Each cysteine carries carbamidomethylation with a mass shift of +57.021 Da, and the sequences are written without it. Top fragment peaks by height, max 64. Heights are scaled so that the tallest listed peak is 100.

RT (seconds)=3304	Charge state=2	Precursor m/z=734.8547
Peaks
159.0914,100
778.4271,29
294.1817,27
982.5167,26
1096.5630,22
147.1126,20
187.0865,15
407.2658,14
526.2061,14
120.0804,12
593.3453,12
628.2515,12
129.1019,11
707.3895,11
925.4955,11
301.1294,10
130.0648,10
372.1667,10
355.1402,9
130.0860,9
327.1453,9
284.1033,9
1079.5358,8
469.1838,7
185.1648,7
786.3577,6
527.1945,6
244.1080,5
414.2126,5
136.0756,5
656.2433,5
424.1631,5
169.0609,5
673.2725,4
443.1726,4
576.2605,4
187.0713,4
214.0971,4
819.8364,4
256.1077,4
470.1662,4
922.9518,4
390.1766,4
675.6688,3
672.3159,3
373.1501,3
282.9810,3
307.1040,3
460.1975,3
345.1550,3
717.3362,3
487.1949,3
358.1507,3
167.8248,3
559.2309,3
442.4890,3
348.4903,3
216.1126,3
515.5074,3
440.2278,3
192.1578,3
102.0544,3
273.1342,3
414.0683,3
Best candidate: EGWNGFANWLFK, 99%
Error: +0.9 ppm
Intensity explained: 74%
Bonds covered: 10 of 11
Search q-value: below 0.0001
Stretches of unproven order: E1-G2
Peak annotations: 147.1126 y1, 294.1817 y2, 407.2658 y3, 593.3453 y4, 707.3895 y5, 778.4271 y6, 925.4955 y7, 982.5167 y8, 1096.5630 y9, 187.0713 b2, 373.1501 b3, 487.1949 b4, 129.1019 y1-H2O, 130.0860 y1-NH3, 1079.5358 y9-NH3, 169.0609 b2-H2O, 355.1402 b3-H2O, 469.1838 b4-H2O, 470.1662 b4-NH3, 526.2061 b5-H2O, 527.1945 b5-NH3, 673.2725 b6-H2O, 102.0544 a1, 345.1550 a3, 216.1126 internal-GW-CO, 244.1080 internal-GW, 273.1342 internal-WN-CO, 301.1294 internal-WN, 358.1507 internal-GWN, 372.1667 internal-ANW, 390.1766 internal-NGFA, 414.2126 internal-NWL, 120.0804 Imm-F, 159.0914 Imm-W

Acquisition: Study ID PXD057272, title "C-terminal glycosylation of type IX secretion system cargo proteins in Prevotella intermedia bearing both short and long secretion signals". Sample organism: Prevotella intermedia ATCC 25611 = DSM 20706. Conditions of this sample: strain: ATCC 25611; medium: brain-heart infusion and tryptic soy broth with hemin, vitamin K and cysteine; time: 24 h growth. The peptides come from proteins digested with trypsin. Instrument = Orbitrap Fusion Lumos.